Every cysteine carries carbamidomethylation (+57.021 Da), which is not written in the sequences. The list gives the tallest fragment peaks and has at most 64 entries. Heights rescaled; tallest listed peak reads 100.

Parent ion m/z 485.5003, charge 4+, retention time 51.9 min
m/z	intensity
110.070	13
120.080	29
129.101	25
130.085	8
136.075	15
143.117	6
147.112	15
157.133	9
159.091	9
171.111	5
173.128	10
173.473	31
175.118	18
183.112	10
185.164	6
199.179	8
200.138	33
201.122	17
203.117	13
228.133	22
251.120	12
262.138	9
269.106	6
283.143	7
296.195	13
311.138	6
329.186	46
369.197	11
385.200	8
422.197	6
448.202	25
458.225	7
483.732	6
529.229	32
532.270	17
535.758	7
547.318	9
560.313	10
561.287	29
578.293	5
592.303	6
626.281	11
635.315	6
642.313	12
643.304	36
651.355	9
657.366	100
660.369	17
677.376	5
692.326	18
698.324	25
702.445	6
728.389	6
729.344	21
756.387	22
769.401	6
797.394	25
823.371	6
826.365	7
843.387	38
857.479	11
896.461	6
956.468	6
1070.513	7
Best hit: KVDDGQIININSICGHR
How sure: 99%
Modifications: only the fixed ones
Chemical formula: C80H135N27O27S
Error: -1.1 ppm
Cleavages seen: 11 of 16
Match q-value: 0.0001
Precursor neutral mass: 1937.972 Da
Stretches of unproven order: K1-D4, G5-Q6, G15-H16
Fragment assignments:
843.387 → y7
643.304 → b6
529.229 → y4
756.387 → b7
729.344 → y6
175.118 → y1
110.070 → imm H
642.313 → y5
369.197 → y3
626.281 → b6-17
535.758 → y9^2
458.225 → b4
1070.513 → y9
826.365 → y7-17
728.389 → a7
422.197 → y7^2
956.468 → y8
592.303 → y10^2

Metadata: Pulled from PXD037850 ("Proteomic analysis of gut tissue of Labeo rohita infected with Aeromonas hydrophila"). Species: Labeo rohita. Experimental condition: material: intestine tissue; treatment: vehicle (PBS injection); time: 48 hours post infection. Proteins were cut into peptides with trypsin. Instrument used: Orbitrap Fusion. Fragmentation used: HCD.